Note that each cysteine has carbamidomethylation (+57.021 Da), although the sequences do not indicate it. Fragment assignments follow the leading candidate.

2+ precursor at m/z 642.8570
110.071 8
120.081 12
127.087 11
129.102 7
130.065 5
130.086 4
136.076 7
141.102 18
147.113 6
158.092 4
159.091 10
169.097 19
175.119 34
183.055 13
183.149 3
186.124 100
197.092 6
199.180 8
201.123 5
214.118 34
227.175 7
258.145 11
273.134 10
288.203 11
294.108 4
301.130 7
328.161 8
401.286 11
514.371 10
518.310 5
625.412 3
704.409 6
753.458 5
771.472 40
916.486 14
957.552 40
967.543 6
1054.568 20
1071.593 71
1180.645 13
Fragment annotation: 158.092 [y1-NH3], 159.091 [W immonium], 175.119 [y1], 186.124 [a2], 197.092 [b2-NH3], 199.180 [int LL-CO], 214.118 [b2], 227.175 [int LL], 273.134 [int NW-CO], 288.203 [y2], 301.130 [int NW], 328.161 [b3], 401.286 [y3], 514.371 [y4], 753.458 [y6-H2O], 771.472 [y6], 957.552 [y7], 1054.568 [y8-NH3], 1071.593 [y8]
Peptide call: NVNWEQLLLR
Chance of being right: 99%
Monoisotopic mass: 1283.6986 Da | Stretches of unproven order: N1-V2, E5-Q6

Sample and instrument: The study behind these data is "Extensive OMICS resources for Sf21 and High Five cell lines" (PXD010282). Organisms in this study: Spodoptera frugiperda and Trichoplusia ni. The protease used was trypsin. Charge deconvolution was applied to those fragments whose charge was readable.